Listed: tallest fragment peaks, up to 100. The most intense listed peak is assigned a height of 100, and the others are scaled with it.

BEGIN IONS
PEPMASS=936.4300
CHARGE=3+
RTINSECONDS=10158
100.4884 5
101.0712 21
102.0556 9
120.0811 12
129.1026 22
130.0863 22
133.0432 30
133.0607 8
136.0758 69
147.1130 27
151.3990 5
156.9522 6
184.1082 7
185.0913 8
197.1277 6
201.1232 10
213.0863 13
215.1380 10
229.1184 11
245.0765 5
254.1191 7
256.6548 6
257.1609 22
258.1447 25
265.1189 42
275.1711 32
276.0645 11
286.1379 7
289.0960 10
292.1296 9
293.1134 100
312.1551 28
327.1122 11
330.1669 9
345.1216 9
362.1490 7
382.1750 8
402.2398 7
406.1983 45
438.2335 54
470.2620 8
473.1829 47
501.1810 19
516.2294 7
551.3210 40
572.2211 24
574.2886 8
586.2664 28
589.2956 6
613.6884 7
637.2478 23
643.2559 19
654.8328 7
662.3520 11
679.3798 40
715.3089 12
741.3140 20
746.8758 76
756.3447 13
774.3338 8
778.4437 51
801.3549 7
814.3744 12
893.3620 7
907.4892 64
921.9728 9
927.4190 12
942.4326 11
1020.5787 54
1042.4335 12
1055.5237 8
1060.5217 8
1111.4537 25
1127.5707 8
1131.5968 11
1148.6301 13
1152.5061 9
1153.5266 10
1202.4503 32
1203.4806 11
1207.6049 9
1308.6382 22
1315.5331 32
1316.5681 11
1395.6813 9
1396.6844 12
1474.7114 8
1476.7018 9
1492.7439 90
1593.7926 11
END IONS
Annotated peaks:
101.0712  Imm-Q
102.0556  Imm-E
129.1026  y1-H2O
130.0863  y1-NH3
133.0432  Imm-C(cam)
136.0758  Imm-Y
147.1130  y1
185.0913  internal PS
201.1232  internal EV-CO
229.1184  internal EV
257.1609  y2-H2O
258.1447  y2-NH3
265.1189  a2
275.1711  y2
276.0645  internal DC[+57.0215]
289.0960  internal C[+57.0215]Q
292.1296  internal YQ
293.1134  b2
327.1122  internal PSC[+57.0215]-H2O
345.1216  internal PSC[+57.0215]
406.1983  b3
438.2335  y3
470.2620  internal QLEV
473.1829  internal PSC[+57.0215]Q
551.3210  y4
586.2664  internal PSC[+57.0215]QL
654.8328  y10^2
662.3520  y5-NH3
679.3798  y5
715.3089  internal PSC[+57.0215]QLE
741.3140  b6
746.8758  y12^2
778.4437  y6
907.4892  y7
927.4190  b8
1020.5787  y8
1042.4335  b9
1131.5968  y9-NH3
1148.6301  y9
1202.4503  b10
1315.5331  b11
1395.6813  y11
1396.6844  y11 13C
1474.7114  y12-H2O
1492.7439  y12
Sequence: YEIYGDSVDC[+57.0215]LPSC[+57.0215]QLEVQLYQK, probability 0.90
Molecular formula: C123H187N29O42S2 | Theoretical neutral mass: 2806.2830 Da | Precursor mass error: -5.3 ppm | Bonds covered: 18 of 22 | Neutral mass: 2806.268 Da | Order not shown by the fragments: Y1-E2, Y4-D6, S7-V8

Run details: The sample originates from Homo sapiens. Recorded for this sample: material: cell line. Protein digestion was performed with trypsin. Peptides were fragmented with HCD.